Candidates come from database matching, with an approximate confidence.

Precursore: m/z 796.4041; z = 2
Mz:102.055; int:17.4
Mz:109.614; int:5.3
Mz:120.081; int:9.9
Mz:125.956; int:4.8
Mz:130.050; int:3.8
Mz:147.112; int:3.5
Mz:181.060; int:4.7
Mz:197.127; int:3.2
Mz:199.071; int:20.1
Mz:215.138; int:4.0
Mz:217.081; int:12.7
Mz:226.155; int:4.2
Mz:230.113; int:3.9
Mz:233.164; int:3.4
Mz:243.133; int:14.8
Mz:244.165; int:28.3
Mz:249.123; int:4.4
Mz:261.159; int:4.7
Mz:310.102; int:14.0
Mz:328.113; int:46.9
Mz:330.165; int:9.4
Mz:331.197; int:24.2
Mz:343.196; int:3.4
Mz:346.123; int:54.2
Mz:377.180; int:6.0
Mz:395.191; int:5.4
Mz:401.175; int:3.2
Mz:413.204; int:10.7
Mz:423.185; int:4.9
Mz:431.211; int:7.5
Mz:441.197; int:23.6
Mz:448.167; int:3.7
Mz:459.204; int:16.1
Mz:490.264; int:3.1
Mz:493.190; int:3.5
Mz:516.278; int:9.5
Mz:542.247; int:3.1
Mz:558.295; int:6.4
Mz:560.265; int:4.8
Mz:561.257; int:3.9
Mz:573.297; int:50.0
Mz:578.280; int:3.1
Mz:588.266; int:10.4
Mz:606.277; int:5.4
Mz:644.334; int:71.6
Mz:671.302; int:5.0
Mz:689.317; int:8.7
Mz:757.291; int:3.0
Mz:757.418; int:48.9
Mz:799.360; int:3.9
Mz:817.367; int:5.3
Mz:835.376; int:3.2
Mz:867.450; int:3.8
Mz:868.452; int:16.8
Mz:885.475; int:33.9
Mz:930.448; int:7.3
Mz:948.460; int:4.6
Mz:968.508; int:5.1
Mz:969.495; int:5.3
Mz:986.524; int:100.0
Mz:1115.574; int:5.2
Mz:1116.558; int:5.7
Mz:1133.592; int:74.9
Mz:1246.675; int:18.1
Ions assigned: 147.11 -> y1 +K, 244.17 -> y2 +P, 331.20 -> y3 +S, 516.28 -> y5 +GQ, 573.30 -> y6 +G, 644.33 -> y7 +A, 757.42 -> y8 +L, 885.48 -> y9 +Q, 986.52 -> y10 +T, 1133.59 -> y11 +F, 1246.68 -> y12 +L, 217.08 -> b2 +ES, 346.12 -> b3 +E, 459.20 -> b4 +L, 606.28 -> b5 +F, 835.38 -> b7 +TQ, 948.46 -> b8 +L, 226.16 -> y2-H2O, 868.45 -> y9-NH3, 968.51 -> y10-H2O, 969.50 -> y10-NH3, 1115.57 -> y11-H2O, 1116.56 -> y11-NH3, 558.30 -> y11-H2O++, 199.07 -> b2-H2O, 328.11 -> b3-H2O, 441.20 -> b4-H2O, 588.27 -> b5-H2O, 689.32 -> b6-H2O, 817.37 -> b7-H2O, 930.45 -> b8-H2O, 102.06 -> a1, 431.21 -> a4, 578.28 -> a5, 215.14 -> int. EL-CO, 230.11 -> int. TQ, 233.16 -> int. LF-CO, 243.13 -> int. EL, 249.12 -> int. FT, 261.16 -> int. LF, 330.17 -> int. SEL, 343.20 -> int. TQL, 377.18 -> int. FTQ, 490.26 -> int. LFTQ, 120.08 -> imm(F)
ID: ESELFTQLAGGQSPK
Match probability: 99%
Formula: C69H110N18O25
Monoisotopic mass: 1590.7890 Da
Species: Marchantia polymorpha
Precursor neutral mass: 1590.794 Da
Order not shown by the fragments: E1-S2, G11-Q12

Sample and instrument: Taxon: Marchantia polymorpha. Experimental condition: run type: fraction series; material: thallus with rhizoids; pooled conditions: Tak-1, Tak-2, Mpfer-1, Mpmri-1; extract: strong cation exchange fractionation; fraction: SCX fraction 6. The sample was digested using trypsin. Acquisition details: instrument Q Exactive Plus, fragmentation HCD.